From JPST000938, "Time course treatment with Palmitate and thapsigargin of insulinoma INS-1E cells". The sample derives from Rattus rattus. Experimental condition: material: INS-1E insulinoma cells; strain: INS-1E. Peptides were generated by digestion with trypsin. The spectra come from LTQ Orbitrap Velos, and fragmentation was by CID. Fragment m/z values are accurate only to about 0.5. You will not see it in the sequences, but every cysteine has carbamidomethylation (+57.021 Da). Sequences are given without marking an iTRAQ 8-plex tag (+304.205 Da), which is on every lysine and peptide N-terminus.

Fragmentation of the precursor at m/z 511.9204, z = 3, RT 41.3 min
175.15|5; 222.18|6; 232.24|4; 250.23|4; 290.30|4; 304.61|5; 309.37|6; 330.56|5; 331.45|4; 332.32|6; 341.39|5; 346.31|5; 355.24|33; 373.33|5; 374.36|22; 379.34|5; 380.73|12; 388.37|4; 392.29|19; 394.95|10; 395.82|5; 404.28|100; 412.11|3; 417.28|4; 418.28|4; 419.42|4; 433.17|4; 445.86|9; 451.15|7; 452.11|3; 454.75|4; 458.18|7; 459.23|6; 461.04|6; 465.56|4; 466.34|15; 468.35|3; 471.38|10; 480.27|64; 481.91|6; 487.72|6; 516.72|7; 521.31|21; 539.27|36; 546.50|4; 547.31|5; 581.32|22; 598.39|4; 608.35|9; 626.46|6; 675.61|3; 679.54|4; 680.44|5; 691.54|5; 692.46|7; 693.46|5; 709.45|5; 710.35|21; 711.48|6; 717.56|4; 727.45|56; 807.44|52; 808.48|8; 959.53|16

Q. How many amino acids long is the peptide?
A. 10 amino acid residues.

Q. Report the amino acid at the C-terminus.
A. Residue: arginine (R).

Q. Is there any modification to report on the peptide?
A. Negative.

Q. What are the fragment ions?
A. y1+ 175.15, y3+ 466.34, y4+ 581.32, y5+ 710.35, y6+ 807.44, y6++ 404.28, y7++ 454.75, b1+ 392.29, b2+ 539.27, b3+ 626.46, b4+ 727.45, b9++ 680.44, y7-H2O++ 445.86, b2-H2O+ 521.31, b3-H2O+ 608.35, b4-H2O+ 709.45, a3+ 598.39, y5++ or b4-H2O++ 355.24, y5+ 13C 711.48, y6+ 13C 808.48

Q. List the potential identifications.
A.
1) SFSTPEDYQR	high, 99%

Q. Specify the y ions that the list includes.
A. y1, y3, y4, y5, y6 and y7.

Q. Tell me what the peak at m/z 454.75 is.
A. At m/z 454.75 the ion is y7++, which denotes the last 7 residues (TPEDYQR), charge 2+.

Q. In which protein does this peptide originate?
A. RNA binding motif protein 7 (Rbm7, A0A8I6ACC7, Rattus norvegicus), residues 215 to 224.

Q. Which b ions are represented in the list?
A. b1, b2, b3, b4 and b9.